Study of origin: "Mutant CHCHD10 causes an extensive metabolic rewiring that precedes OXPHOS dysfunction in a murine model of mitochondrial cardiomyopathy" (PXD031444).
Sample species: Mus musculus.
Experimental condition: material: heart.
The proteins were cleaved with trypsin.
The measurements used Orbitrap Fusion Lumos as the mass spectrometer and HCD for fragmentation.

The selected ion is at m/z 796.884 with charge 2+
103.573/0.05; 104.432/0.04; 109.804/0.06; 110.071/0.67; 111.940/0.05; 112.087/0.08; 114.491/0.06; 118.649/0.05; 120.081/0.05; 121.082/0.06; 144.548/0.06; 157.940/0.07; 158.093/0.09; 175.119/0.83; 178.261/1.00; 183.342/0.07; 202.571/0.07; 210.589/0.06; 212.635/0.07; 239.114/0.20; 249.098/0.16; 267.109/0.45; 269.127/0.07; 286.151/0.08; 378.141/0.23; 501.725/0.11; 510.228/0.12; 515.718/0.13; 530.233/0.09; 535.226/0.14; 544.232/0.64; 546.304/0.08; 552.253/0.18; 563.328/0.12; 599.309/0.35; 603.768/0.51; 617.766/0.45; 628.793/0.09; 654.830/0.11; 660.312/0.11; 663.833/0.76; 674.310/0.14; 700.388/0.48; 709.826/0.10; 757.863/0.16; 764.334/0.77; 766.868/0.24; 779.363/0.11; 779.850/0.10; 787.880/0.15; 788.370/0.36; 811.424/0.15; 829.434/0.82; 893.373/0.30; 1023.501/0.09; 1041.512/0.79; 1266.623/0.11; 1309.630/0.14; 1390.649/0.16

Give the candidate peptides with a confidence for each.
HEERPDEHGFIAR
Chance of being right: 0.99

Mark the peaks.
y1+ (175.119); y5+ (563.328); y6+ (700.388); y7+ (829.434); y9+ (1041.512); y10++ (599.309); y11++ (663.833); b2+ (267.109); b4+ (552.253); b6+ (764.334); b7+ (893.373); b8++ (515.718); b9++ (544.232); b10++ (617.766); b11++ (674.310); b12++ (709.826); y1-NH3+ (158.093); y5-NH3+ (546.304); y7-H2O+ (811.424); y9-H2O+ (1023.501); y11-NH3+ (1309.630); y11-H2O++ (654.830); b2-H2O+ (249.098); b3-H2O+ (378.141); b4-NH3+ (535.226); a2+ (239.114); prec-H2O++ (787.880); prec-NH3++ (788.370); int ER (286.151); imm H (110.071); imm R-NH3 (112.087); imm F (120.081)